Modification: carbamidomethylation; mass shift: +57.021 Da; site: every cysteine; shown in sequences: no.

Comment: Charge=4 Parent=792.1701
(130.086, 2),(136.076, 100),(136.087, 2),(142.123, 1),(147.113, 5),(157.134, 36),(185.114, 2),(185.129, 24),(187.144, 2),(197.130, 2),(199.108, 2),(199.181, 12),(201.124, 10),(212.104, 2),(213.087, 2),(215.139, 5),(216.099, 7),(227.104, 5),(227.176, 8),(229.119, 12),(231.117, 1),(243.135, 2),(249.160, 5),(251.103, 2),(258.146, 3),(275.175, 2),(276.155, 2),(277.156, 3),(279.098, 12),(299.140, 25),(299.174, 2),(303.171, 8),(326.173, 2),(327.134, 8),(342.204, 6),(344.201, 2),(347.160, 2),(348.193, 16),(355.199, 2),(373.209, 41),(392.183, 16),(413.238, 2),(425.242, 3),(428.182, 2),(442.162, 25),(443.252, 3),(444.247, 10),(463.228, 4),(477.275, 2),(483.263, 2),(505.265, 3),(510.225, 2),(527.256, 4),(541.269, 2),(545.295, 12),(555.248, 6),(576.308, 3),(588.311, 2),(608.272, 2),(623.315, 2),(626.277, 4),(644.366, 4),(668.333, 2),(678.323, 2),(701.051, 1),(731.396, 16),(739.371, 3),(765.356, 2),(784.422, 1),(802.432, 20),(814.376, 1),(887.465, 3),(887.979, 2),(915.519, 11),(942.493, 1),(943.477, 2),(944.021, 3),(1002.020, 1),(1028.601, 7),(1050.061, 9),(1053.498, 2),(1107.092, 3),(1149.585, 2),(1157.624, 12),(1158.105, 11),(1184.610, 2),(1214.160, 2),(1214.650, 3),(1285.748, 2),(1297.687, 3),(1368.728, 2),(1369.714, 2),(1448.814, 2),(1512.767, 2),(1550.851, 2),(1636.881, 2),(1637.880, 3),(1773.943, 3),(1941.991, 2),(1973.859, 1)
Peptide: ALYYDLITNPDIHSTYKELLASVTAPEK
Probability: 99%
Precursor error: +7.3 ppm
Matched intensity: 84%
Cleavages seen: 21 of 27
Source protein: Pigment epithelium-derived factor (Serpinf1, P97298)
Species: Mus musculus
Observed mass: 3164.651 Da
Order taken from the database: A1-L2, Y4-D5, I7-T8, P10-D11, S14-T15, K17-E18
Ion assignments:
147.113 → y1
276.155 → y2
373.209 → y3
444.247 → y4
545.295 → y5
644.366 → y6
731.396 → y7
802.432 → y8
915.519 → y9
1028.601 → y10
1285.748 → y12
1448.814 → y13
1636.881 → y15
1773.943 → y16
887.465 → y16++
944.021 → y17++
1050.061 → y19++
1107.092 → y20++
1214.160 → y22++
185.129 → b2
348.193 → b3
626.277 → b5
739.371 → b6
130.086 → y1-NH3
258.146 → y2-H2O
355.199 → y3-H2O
784.422 → y8-H2O
608.272 → b5-H2O
157.134 → a2
187.144 → int. IT-CO
197.130 → int. IT-H2O
199.108 → int. PE-CO
199.181 → int. LI-CO
201.124 → int. VT
212.104 → int. NP
213.087 → int. PD
215.139 → int. IT
216.099 → int. TN
227.104 → int. PE
227.176 → int. LI
229.119 → int. DL
243.135 → int. EL
249.160 → int. LY-CO
251.103 → int. YD-CO
277.156 → int. LY
279.098 → int. YD
299.140 → int. YY-CO
326.173 → int. PDI
327.134 → int. YY
342.204 → int. DLI
392.183 → int. YDL
428.182 → int. TNPD
442.162 → int. YYD
443.252 → int. DLIT
463.228 → int. PDIH
505.265 → int. YDLI
555.248 → int. LYYD
136.076 → Imm-Y
1637.880 → y15 isotope

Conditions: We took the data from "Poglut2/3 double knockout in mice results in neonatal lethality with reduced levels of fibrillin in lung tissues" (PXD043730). Organism: Mus musculus. The protein sample was treated with trypsin for digestion. Instrument and fragmentation method: Q Exactive, HCD.